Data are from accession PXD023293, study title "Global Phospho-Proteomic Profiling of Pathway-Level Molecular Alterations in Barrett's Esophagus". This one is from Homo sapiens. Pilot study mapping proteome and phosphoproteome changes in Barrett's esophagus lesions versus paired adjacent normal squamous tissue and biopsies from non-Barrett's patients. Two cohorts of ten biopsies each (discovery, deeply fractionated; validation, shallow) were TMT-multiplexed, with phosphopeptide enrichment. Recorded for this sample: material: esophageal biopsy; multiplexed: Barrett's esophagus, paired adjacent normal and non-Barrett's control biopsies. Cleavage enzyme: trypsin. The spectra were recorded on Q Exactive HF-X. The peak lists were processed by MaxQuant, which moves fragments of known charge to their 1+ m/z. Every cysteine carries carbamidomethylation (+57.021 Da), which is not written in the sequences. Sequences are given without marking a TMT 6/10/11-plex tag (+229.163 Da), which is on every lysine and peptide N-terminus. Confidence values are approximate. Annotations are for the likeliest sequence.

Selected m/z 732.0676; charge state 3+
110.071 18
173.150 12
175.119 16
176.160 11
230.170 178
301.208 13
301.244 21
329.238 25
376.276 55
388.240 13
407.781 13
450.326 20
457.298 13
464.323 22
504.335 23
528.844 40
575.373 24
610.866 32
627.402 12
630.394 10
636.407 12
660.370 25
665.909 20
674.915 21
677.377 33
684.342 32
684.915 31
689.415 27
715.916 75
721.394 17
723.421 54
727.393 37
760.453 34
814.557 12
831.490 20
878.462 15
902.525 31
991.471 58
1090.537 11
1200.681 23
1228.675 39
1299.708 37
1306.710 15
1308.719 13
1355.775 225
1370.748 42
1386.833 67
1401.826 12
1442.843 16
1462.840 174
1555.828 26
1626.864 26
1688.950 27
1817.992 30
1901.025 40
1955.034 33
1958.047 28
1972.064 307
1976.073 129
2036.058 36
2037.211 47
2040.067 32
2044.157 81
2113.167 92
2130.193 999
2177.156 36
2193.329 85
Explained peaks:
m/z 376.276: y1
m/z 504.335: y2
m/z 575.373: y3
m/z 689.415: y4
m/z 760.453: y5
m/z 831.490: y6
m/z 902.525: y7
m/z 1688.950: y11
m/z 1817.992: y12
m/z 1228.675: b6-CH4SO
m/z 1299.708: b7-CH4SO
m/z 1370.748: b8-CH4SO
m/z 1555.828: b10-CH4SO
m/z 1626.864: b11-CH4SO
m/z 230.170: cleaved tag
Rank 1: M[+15.9949]EWNKEAAANAQK
Confidence: high
Alternatives: -
PTMs: oxidation on M1
Share of listed intensity explained: 16%
Bond coverage: 9 of 12
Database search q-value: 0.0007
Source protein: Cysteine-rich secretory protein 3 (CRISP3, P54108)
Location: 63-75
Organism: Homo sapiens
Precursor neutral mass: 2193.181 Da